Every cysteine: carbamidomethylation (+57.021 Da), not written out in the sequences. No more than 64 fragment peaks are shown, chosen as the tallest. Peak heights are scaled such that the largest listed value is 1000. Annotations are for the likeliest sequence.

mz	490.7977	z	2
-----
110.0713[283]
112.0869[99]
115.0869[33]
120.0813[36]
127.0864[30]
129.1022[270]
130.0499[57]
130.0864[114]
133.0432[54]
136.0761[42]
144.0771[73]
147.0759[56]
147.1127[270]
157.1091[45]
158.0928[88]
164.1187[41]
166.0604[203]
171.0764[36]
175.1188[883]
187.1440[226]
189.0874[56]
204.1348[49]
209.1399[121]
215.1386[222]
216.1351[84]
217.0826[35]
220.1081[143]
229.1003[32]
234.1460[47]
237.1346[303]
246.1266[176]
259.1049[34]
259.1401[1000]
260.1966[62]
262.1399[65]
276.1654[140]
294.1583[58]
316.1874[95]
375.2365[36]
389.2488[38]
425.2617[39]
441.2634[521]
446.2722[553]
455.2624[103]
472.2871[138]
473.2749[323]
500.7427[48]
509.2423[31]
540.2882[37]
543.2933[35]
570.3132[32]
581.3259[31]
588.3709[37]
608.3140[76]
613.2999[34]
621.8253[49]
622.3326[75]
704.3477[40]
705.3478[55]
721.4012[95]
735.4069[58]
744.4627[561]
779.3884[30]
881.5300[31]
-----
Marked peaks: imm H (110.07) | y1-H2O+ (129.10) | y1-NH3+ (130.09) | y1+ (147.11) | a2+ (209.14) | b2+ (237.13) | y2+ (260.20) | b3+ (294.16) | y8++ (441.26) | y5+ (588.37) | b6+ (608.31) | b7+ (721.40) | y7+ (744.46)
Shortlist:
#1 VHGVSQLIK (confidence 0.99)
Modifications: none
Chemical formula: C44H77N13O12
Calculated mass: 979.5815 Da
Error: -0.6 ppm
Bonds covered: 7 of 8
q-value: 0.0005
Measured neutral mass: 979.581 Da
Residues whose order the peaks leave open: S5-Q6

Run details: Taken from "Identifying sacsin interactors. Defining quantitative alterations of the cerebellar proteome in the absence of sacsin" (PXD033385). Species listed for the study: Homo sapiens and Mus musculus. Experimental condition: strain: C57BL/6; material: cerebellum; genotype: Sacs knockout; extract: whole tissue lysate (8 M urea); method: Orbitrap Exploris 480. The digesting enzyme was trypsin. Fragmentation used: HCD.